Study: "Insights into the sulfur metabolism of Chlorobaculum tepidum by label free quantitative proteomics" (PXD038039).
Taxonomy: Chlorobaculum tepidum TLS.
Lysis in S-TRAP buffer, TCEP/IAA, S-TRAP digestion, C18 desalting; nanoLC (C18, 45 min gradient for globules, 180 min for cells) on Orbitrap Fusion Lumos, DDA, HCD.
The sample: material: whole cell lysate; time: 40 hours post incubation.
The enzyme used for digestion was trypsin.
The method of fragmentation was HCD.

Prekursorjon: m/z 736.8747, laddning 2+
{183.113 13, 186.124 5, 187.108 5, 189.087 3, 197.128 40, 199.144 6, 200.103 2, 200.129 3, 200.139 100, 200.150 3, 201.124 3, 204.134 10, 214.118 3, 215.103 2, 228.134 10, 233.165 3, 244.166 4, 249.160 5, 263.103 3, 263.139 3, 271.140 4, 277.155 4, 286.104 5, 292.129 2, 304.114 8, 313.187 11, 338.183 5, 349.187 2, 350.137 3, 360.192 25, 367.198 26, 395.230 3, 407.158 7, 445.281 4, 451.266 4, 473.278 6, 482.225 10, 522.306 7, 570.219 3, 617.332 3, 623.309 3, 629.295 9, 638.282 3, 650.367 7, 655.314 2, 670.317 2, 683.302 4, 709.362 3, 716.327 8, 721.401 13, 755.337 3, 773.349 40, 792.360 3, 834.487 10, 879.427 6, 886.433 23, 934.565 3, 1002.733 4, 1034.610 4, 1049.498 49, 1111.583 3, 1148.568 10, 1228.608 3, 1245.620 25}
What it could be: {"NIPVYLGSFDYGK": "99%"}
Formula: C70H101N15O20 | Calculated monoisotopic mass: 1471.7347 Da | Mass error: +0.1 ppm | Share of listed intensity explained: 72% | Bonds covered: 10 of 12 | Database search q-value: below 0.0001 | Protein match: Maltokinase (treS, Q8KAR7) | Taxon: Chlorobaculum tepidum | Precursor neutral mass: 1471.735 Da
Peak assignments:
{183.113 13 n/a, 186.124 5 y2-H2O+, 187.108 5 y2-NH3+, 189.087 3 n/a, 197.128 40 internal-PV, 199.144 6 n/a, 200.103 2 n/a, 200.129 3 n/a, 200.139 100 a2+, 200.150 3 n/a, 201.124 3 n/a, 204.134 10 y2+, 214.118 3 n/a, 215.103 2 n/a, 228.134 10 b2+, 233.165 3 n/a, 244.166 4 n/a, 249.160 5 internal-YL-CO, 263.103 3 internal-FD, 263.139 3 internal-VY, 271.140 4 n/a, 277.155 4 internal-YL, 286.104 5 n/a, 292.129 2 internal-GSF, 304.114 8 n/a, 313.187 11 n/a, 338.183 5 n/a, 349.187 2 y3-H2O+, 350.137 3 internal-SFD, 360.192 25 internal-PVY, 367.198 26 y3+, 395.230 3 n/a, 407.158 7 internal-GSFD, 445.281 4 n/a, 451.266 4 n/a, 473.278 6 internal-IPVY, 482.225 10 y4+, 522.306 7 n/a, 570.219 3 n/a, 617.332 3 internal-PVYLGS, 623.309 3 y11++, 629.295 9 y5+, 638.282 3 n/a, 650.367 7 n/a, 655.314 2 n/a, 670.317 2 n/a, 683.302 4 n/a, 709.362 3 n/a, 716.327 8 y6+, 721.401 13 n/a, 755.337 3 y7-H2O+, 773.349 40 y7+, 792.360 3 n/a, 834.487 10 n/a, 879.427 6 n/a, 886.433 23 y8+, 934.565 3 n/a, 1002.733 4 n/a, 1034.610 4 n/a, 1049.498 49 y9+, 1111.583 3 n/a, 1148.568 10 y10+, 1228.608 3 n/a, 1245.620 25 y11+}